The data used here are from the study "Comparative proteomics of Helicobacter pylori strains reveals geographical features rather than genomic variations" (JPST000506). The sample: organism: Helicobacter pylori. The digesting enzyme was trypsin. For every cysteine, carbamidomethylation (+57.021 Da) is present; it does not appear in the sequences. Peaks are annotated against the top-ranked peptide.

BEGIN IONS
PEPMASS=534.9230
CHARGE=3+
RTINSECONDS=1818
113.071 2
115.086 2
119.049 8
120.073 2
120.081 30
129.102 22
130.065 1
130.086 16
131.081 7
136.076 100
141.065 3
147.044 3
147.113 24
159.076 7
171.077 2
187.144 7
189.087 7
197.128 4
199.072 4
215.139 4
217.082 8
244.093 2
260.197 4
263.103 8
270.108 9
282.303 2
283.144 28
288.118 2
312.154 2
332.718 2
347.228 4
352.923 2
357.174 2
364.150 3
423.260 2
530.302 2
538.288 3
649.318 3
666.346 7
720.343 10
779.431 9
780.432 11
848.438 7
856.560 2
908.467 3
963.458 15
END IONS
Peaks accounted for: 147.113 is y1, 260.197 is y2, 347.228 is y3, 720.343 is y6, 848.438 is y7, 963.458 is y8, 129.102 is y1-H2O, 130.086 is y1-NH3, 283.144 is a2, 187.144 is TL-CO internal, 189.087 is DT-CO internal, 197.128 is TL-H2O internal, 199.072 is DT-H2O internal, 215.139 is TL internal, 217.082 is DT internal, 263.103 is FD internal, 364.150 is FDT internal, 120.081 is imm(F), 136.076 is imm(Y)
Interpretation: YFDTLDKDEESLK (prob. 99%)
Precursor error: +0.7 ppm
Matched intensity: 75%
Residues the ladder does not order: Y1-L5, D8-E10